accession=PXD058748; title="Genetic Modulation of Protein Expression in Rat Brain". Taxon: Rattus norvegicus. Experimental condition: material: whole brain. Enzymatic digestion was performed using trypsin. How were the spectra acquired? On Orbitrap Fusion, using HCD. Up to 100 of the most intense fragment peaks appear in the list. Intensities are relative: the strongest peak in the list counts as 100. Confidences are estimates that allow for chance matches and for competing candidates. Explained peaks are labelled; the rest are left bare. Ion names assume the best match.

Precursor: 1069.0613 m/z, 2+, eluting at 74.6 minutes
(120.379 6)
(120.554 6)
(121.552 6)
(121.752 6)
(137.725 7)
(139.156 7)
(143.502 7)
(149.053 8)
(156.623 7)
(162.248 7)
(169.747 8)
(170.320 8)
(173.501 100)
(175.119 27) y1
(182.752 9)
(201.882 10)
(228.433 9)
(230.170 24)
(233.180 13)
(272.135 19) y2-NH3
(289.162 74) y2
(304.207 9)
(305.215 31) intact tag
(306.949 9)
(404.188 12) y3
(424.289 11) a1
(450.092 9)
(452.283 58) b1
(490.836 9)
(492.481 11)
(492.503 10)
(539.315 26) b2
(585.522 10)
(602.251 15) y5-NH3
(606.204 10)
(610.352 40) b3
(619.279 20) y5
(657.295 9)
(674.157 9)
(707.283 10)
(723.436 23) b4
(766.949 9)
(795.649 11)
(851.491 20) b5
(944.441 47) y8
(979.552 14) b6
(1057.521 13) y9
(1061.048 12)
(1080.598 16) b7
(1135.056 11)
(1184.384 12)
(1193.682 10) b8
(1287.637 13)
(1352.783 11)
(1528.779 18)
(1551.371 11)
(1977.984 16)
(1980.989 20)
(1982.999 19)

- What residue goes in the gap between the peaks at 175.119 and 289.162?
  gap=114.043; residue=asparagine (N); residue mass=114.043

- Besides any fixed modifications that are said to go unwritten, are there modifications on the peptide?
  Yes, as follows: a TMTpro tag on the N-terminus.

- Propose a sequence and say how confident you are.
    (+304.21)-FSALQQTLPVENTDNR, 99%